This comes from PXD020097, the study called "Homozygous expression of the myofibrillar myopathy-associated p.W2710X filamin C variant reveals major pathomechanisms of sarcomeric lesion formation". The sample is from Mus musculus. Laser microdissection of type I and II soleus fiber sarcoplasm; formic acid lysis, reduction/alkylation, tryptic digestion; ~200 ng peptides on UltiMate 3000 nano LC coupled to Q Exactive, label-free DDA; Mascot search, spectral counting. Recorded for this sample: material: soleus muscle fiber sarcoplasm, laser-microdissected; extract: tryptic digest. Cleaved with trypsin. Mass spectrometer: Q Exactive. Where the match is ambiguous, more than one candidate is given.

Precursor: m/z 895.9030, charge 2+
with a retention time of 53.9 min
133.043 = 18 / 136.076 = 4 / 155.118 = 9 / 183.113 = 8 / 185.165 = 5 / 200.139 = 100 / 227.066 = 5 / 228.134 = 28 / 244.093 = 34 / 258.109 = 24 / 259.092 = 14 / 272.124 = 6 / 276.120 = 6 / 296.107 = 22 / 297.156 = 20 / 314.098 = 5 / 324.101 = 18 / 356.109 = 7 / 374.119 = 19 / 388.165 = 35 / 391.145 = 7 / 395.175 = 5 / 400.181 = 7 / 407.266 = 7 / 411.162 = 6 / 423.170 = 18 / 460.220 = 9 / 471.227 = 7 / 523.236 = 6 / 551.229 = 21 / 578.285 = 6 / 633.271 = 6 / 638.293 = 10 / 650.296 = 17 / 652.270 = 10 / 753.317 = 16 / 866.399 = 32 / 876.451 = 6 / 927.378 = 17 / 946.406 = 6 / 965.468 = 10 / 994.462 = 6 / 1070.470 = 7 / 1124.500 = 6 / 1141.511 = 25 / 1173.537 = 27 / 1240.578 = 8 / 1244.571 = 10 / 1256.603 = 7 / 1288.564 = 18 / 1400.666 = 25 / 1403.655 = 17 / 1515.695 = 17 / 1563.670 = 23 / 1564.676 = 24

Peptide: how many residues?
15 residues long.

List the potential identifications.
- NIC[Carbamidomethyl]YVITHGDAK[Formyl]DQE | 0.90

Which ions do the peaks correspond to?
133.043: C(cam) immonium; 136.076: Y immonium; 200.139: a2; 228.134: b2; 244.093: DQ internal; 258.109: y2-H2O; 259.092: y2-NH3; 272.124: K[Formyl]D internal; 276.120: y2; 296.107: C[Carbamidomethyl]Y-CO internal; 324.101: C[Carbamidomethyl]Y internal; 374.119: y3-NH3; 388.165: b3; 391.145: y3; 400.181: K[Formyl]DQ internal; 411.162: THGD internal; 423.170: C[Carbamidomethyl]YV internal; 523.236: a4; 551.229: b4; 633.271: b5-NH3; 650.296: b5; 927.378: y8; 1124.500: y10-NH3; 1141.511: y10; 1173.537: b10; 1240.578: y11; 1244.571: b11; 1400.666: b12; 1403.655: y12; 1515.695: b13; 1563.670: y13; 1564.676: y13+i

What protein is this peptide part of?
Myosin regulatory light chain 11 (Myl11, P97457), residues 155 to 169 (not unique: other genes encoding it, 1).

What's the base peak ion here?
The peak at m/z 200.139 is the ion a2, which here means the first 2 residues (NI), charge 1+, minus CO.

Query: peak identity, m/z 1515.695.
You are looking at b13 at m/z 1515.695, which corresponds to the first 13 residues (NICYVITHGDAKD), charge 1+.